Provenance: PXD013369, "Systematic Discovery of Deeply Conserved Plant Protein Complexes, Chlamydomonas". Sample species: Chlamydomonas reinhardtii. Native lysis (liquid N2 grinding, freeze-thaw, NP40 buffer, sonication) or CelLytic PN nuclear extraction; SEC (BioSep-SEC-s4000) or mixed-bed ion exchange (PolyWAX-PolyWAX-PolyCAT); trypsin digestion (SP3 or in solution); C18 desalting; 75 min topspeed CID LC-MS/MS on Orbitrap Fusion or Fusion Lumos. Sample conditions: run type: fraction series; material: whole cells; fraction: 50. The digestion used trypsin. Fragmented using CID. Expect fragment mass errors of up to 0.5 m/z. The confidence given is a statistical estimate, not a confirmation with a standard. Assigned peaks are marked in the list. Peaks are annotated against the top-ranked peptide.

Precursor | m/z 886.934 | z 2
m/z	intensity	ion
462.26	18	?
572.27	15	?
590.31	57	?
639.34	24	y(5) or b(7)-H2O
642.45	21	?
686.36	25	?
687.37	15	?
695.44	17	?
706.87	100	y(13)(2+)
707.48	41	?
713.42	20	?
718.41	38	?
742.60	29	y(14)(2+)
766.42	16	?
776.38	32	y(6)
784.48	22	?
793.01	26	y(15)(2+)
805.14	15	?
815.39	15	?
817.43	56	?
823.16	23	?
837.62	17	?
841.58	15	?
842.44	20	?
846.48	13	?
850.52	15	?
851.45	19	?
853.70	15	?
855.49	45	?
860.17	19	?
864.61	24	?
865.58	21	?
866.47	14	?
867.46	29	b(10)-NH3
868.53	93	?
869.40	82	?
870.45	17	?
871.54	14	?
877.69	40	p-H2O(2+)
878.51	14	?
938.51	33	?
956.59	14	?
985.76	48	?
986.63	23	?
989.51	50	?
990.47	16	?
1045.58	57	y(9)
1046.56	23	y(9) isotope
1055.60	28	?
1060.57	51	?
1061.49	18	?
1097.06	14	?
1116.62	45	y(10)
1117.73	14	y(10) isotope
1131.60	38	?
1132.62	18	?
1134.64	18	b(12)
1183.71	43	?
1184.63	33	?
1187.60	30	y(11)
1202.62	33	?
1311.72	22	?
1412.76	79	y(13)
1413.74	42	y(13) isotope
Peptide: GMTAPQAAGVIHTDFEK (prob. 99%)
Elemental formula: C77H121N21O25S
Intensity explained: 30%
Backbone bonds with an ion: 8 of 16
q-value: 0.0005
Taxon: Chlamydomonas reinhardtii
Measured neutral mass: 1771.853 Da